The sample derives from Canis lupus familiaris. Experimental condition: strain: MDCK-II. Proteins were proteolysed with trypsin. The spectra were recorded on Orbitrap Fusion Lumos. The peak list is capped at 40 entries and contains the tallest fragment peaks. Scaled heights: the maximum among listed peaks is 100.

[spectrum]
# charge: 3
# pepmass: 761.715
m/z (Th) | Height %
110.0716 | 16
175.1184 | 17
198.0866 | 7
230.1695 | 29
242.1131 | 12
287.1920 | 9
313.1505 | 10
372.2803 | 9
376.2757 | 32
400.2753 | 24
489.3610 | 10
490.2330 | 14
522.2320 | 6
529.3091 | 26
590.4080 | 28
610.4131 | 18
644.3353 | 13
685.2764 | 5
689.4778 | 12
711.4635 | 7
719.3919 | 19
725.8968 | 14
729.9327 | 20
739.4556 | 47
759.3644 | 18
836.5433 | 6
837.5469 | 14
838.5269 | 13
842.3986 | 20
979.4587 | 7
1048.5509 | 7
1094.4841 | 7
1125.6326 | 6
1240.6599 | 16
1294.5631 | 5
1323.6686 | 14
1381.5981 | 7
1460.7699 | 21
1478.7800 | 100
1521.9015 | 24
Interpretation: (+229.16)-GLPLEVSAEDHM(+15.99)DDGSPIR
Probability correct: 70%
Alternatives: (+229.16)-GLPLEVSAEDH(+15.99)MDDGSPIR [20%]
Protein match: 5-oxoprolinase, ATP-hydrolysing (OPLAH, A0A8P0TL74)
Measured neutral mass: 2282.123 Da
Labelled peaks for the first candidate: 175.1184: y1; 529.3091: y5; 644.3353: y6; 759.3644: y7; 522.2320: y9 2+; 287.1920: b1; 400.2753: b2; 610.4131: b4; 739.4556: b5; 838.5269: b6; 1125.6326: b9; 1240.6599: b10; 842.3986: y8-CH4SO; 979.4587: y9-CH4SO; 490.2330: y9-CH4SO 2+; 1094.4841: y10-CH4SO; 1294.5631: y12-CH4SO; 1381.5981: y13-CH4SO; 372.2803: a2; 711.4635: a5; 242.1131: int. GSP; 110.0716: imm H; 230.1695: whole tag